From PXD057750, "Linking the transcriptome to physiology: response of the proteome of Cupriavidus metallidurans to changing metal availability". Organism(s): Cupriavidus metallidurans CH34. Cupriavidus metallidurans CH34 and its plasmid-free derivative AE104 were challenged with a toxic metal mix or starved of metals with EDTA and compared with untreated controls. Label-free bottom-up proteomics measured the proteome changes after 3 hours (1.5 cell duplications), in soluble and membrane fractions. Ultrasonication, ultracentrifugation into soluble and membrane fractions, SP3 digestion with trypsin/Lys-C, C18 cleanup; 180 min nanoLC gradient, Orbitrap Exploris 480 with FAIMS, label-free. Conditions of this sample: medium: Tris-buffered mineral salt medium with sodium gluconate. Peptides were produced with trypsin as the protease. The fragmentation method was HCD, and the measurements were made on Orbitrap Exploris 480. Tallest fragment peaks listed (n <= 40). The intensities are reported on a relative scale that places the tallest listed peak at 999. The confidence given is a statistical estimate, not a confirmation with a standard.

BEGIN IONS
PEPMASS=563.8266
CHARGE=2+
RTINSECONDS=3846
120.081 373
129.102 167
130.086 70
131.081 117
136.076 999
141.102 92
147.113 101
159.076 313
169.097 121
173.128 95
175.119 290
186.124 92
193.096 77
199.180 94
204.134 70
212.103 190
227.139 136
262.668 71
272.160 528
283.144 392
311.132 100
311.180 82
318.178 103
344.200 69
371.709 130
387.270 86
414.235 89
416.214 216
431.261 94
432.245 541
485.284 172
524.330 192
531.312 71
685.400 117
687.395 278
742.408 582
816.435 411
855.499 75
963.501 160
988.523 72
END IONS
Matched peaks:
| m/z | ion |
|---|---|
| 147.113 | y1 +K |
| 432.245 | y4 +PTS |
| 531.312 | y5 +V |
| 742.408 | y7 +PN |
| 371.709 | y7++ |
| 855.499 | y8 +L |
| 159.076 | b2 +SA |
| 272.160 | b3 +L |
| 129.102 | y1-H2O |
| 130.086 | y1-NH3 |
| 414.235 | y4-H2O |
| 131.081 | a2 |
Likeliest peptide: SALLPNVPTSK (99%)
Formula: C50H87N13O16; Theoretical neutral mass: 1125.6394 Da; Explained intensity: 35%; Bond coverage: 6 of 10; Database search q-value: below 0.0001; Order taken from the database: S1-A2, P5-N6, P8-S10